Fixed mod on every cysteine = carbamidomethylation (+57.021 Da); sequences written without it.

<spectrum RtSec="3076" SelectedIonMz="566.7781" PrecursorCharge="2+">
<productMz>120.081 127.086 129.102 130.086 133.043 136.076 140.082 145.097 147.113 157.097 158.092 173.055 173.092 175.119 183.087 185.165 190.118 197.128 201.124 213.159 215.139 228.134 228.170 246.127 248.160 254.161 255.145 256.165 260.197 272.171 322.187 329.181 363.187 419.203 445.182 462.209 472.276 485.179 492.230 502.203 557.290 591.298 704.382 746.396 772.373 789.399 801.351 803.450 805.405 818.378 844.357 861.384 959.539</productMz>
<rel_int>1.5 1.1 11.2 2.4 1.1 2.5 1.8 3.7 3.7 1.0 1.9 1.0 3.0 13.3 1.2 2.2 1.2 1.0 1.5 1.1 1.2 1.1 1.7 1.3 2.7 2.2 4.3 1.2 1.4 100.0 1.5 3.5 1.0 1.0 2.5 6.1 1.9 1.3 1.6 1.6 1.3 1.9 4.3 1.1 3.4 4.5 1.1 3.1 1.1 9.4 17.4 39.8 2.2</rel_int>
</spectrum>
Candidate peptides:
1. (+43.01)-RFDGVQDPR | low
Precursor neutral mass: 1131.542 Da
Ion assignments: 120.081 = immonium F, 129.102 = internal GV-CO, 157.097 = internal GV, 158.092 = y1-NH3, 173.055 = internal DG, 175.119 = y1, 228.134 = internal VQ, 254.161 = y2-H2O, 255.145 = y2-NH3, 272.171 = y2, 445.182 = b3-NH3, 462.209 = b3, 502.203 = b4-NH3, 844.357 = b7-NH3, 861.384 = b7

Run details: Sample: Homo sapiens. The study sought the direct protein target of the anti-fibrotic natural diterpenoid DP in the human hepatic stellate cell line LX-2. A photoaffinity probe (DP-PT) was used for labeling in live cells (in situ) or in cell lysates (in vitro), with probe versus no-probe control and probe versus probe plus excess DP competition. Recorded for this sample: strain: LX-2; material: hepatic stellate cells (live-cell labeling); comparison: 20 µM DP-PT probe versus 20 µM DP-PT probe plus 100 µM DP. Protease for the digest: trypsin. Instrument: Q Exactive; fragmentation: HCD.